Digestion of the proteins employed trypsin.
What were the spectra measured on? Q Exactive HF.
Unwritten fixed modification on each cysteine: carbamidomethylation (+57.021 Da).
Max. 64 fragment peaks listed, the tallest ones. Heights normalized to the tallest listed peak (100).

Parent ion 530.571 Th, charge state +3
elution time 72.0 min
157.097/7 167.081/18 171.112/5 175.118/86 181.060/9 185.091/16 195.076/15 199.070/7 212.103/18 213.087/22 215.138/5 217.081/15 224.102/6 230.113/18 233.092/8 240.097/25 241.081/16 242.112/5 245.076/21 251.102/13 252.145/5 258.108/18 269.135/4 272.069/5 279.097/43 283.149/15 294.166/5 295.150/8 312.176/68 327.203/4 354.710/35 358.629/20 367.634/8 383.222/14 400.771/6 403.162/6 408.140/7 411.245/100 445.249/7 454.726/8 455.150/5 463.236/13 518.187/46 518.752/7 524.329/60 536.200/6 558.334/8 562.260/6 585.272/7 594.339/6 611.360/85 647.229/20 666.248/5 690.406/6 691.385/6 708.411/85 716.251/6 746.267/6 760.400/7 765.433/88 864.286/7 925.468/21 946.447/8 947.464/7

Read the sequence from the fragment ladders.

The precursor at m/z 530.571, charge 3+, has a neutral mass of 1588.691 Da.

Series: y; read from: C-terminus; start: water plus a proton (19.018):
y1 175.118: +156.100 = R
y2 312.176: +137.058 = H
y3 411.245: +99.069 = V
y4 524.329: +113.084 = L/I
y5 611.360: +87.031 = S
y6 708.411: +97.051 = P
y7 765.433: +57.022 = G
y8 925.468: +160.035 = C(+57.02)
From the last y ion up to MH+: 664.23 = a gap, not read here

b series, read from the N-terminus, starting from a proton (1.007):
b2 258.108: +257.101 = a mass that would fit A + W, or C(+57.02) + P, or E + Q
b4 536.200: +278.092 = a mass that would fit D + Y, or F + M, or M + M(+15.99)

Between the cleavages of b 536.200 and y 925.468, by the precursor mass: 129.04 = E

So far the sequence reads (257.101 Da)(278.092 Da)ECGPSLVHR, with masses in place of the unread parts. Any L could be I.

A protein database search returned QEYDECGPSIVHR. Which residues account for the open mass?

257.101 Da is QE, whose residues add up to 257.101.
278.092 Da is YD, whose residues add up to 278.090.
Whole peptide: calculated 1588.694 Da, measured 1588.691.

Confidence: 0.99
Fragment annotation: PS-CO internal at 157.097 | PS-H2O internal at 167.081 | y(1) at 175.118 | PS internal at 185.091 | DE-CO internal at 217.081 | GPS-H2O internal at 224.102 | a(2) at 230.113 | b(2)-H2O at 240.097 | b(2)-NH3 at 241.081 | GPS internal at 242.112 | DE internal at 245.076 | YD-CO internal at 251.102 | b(2) at 258.108 | YD internal at 279.097 | y(2)-H2O at 294.166 | y(2)-NH3 at 295.150 | y(2) at 312.176 | y(6)++ at 354.710 | y(7)++ at 383.222 | b(3)-H2O at 403.162 | EYD internal at 408.140 | y(3) at 411.245 | y(8)-NH3++ at 454.726 | y(8)++ at 463.236 | b(4)-H2O at 518.187 | y(9)-H2O++ at 518.752 | y(4) at 524.329 | b(4) at 536.200 | y(10)++ at 585.272 | y(5)-NH3 at 594.339 | y(5) at 611.360 | b(5)-H2O at 647.229 | y(6)-H2O at 690.406 | y(6)-NH3 at 691.385 | y(6) at 708.411 | y(7) at 765.433 | b(7)-H2O at 864.286 | y(8) at 925.468